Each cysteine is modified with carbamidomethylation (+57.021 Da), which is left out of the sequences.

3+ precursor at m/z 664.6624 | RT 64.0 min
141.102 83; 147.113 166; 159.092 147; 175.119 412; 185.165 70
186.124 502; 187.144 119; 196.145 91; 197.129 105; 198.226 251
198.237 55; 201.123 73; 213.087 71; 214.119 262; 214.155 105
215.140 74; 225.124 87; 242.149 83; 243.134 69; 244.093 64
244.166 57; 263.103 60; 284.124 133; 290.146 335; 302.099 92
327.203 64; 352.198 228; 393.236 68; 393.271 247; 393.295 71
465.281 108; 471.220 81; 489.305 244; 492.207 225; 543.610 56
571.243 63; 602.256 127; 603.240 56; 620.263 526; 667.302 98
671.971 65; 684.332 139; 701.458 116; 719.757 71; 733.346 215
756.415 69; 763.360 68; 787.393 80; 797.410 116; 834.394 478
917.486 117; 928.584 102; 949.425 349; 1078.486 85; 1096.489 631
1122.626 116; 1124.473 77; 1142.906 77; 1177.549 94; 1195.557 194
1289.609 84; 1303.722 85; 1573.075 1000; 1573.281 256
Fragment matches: 175.119 -> y1, 186.124 -> a2, 187.144 -> int. TI-CO, 197.129 -> int. TI-H2O, 214.119 -> b2, 214.155 -> int. QI-CO, 215.140 -> int. TI, 242.149 -> int. QI, 244.093 -> int. DQ, 263.103 -> int. FD, 290.146 -> y2, 327.203 -> b3, 471.220 -> int. LNDQ, 492.207 -> y4, 602.256 -> y5-H2O, 603.240 -> y5-NH3, 620.263 -> y5, 667.302 -> b6-NH3, 684.332 -> b6, 733.346 -> y6, 797.410 -> b7, 834.394 -> y7, 949.425 -> y8, 1078.486 -> y9-H2O, 1096.489 -> y9, 1177.549 -> y10-H2O, 1195.557 -> y10
Proposed sequence: NVLNDQIVFDTIQSDDR
Reliability: very strong
Formula: C84H134N24O32
Mass error: +2.9 ppm
Matched intensity: 53%
Backbone bonds with an ion: 12 of 16
Protein: Basigin (A0A5K4F2R6)
Residues: 318-334
Taxon: Schistosoma mansoni

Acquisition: Sample origin: Schistosoma mansoni. Sample details: material: esophageal fragment; time: adult, 45 days after mouse infection. For digestion, trypsin was used.